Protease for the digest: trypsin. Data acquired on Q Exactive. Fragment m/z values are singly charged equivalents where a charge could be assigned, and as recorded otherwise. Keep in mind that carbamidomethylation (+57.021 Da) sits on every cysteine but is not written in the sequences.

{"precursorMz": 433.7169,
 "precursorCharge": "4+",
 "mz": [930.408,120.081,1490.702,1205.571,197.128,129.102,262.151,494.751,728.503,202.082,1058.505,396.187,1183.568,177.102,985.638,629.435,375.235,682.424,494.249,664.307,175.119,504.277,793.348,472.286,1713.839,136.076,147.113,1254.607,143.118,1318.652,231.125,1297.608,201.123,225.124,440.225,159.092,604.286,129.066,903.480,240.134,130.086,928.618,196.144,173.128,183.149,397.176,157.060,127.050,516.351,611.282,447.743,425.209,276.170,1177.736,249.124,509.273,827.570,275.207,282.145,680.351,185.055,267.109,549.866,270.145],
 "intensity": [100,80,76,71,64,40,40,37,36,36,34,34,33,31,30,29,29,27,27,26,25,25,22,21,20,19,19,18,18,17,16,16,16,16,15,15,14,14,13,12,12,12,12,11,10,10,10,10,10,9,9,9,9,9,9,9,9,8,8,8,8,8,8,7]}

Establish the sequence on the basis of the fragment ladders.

The precursor ion at m/z 433.7169 carries charge 4+, so its neutral mass is 1730.838 Da.

With water plus a proton (19.018) as the starting point, the y ladder from the C-terminus reads:
y1 175.119: +156.101 = R
y2 262.151: +87.032 = S
y3 375.235: +113.084 = L/I
y4 504.277: +129.042 = E
y5 664.307: +160.030 = C(+57.02)
y6 793.348: +129.041 = E
y7 930.408: +137.060 = H
y8 1058.505: +128.097 = K
y9 1205.571: +147.066 = F
y10 1318.652: +113.081 = L/I
y12 1490.702: +172.050 = tentatively D + G, order unknown
Mass difference, last y ion to MH+: 241.14 = tentatively L/I + Q, order unknown

Together the steps give [gap 241.14][gap 172.050]LFKHECELSR, with each open stretch written as its mass. L is written for L/I.

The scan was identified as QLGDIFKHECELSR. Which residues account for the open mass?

241.14 = QL (calculated 241.143)
172.050 = GD (calculated 172.048)
Whole peptide: calculated 1730.841 Da, measured 1730.838.

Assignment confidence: 0.99
Ions assigned:
ion	m/z
Imm-F	120.081
int(LS-CO)	173.128
y1	175.119
int(LS)	201.123
b2-NH3	225.124
y2	262.151
int(HE)	267.109
int(FK)	276.170
b3-NH3	282.145
y3	375.235
b4-H2O	396.187
y6²⁺	397.176
y10³⁺	440.225
y4	504.277
b5-H2O	509.273
y5	664.307
y6	793.348
y7	930.408
y8	1058.505
y9	1205.571
y10	1318.652
y12	1490.702